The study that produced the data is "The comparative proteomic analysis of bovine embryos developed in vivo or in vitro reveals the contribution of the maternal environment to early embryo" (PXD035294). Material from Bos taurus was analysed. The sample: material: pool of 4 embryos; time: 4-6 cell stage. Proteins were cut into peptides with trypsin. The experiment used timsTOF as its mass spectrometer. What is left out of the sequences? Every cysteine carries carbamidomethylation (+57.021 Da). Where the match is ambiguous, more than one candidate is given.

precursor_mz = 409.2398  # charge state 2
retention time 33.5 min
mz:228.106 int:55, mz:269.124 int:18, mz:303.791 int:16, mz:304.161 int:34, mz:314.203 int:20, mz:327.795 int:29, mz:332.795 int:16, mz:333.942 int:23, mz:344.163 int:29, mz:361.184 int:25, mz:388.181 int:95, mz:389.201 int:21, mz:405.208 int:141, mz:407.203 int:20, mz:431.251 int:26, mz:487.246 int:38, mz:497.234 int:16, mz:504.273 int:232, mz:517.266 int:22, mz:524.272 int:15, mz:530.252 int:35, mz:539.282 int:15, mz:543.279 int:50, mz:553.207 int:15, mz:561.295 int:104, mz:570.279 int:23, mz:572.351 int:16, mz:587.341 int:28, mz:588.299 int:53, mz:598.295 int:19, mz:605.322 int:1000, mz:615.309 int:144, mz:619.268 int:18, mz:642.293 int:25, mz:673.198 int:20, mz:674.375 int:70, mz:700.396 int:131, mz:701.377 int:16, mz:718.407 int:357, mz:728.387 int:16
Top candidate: VLTVTER
Probability: 0.98
Theoretical neutral mass: 816.4705 Da; Explained intensity: 70%; Cleavages seen: 5 of 6; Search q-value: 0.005; Source protein: EMI domain containing 1 (EMID1, A0AAA9SKR0); Protein's organism: Bos taurus; Peptide ends: one end was not made by the enzyme; Order not shown by the fragments: E6-R7
Peak labels: y2+ at 304.161 | b3+ at 314.203 | y3-NH3+ at 388.181 | y3+ at 405.208 | y4-NH3+ at 487.246 | y4+ at 504.273 | y5-NH3+ at 588.299 | y5+ at 605.322 | y6-H2O+ at 700.396 | y6-NH3+ at 701.377 | y6+ at 718.407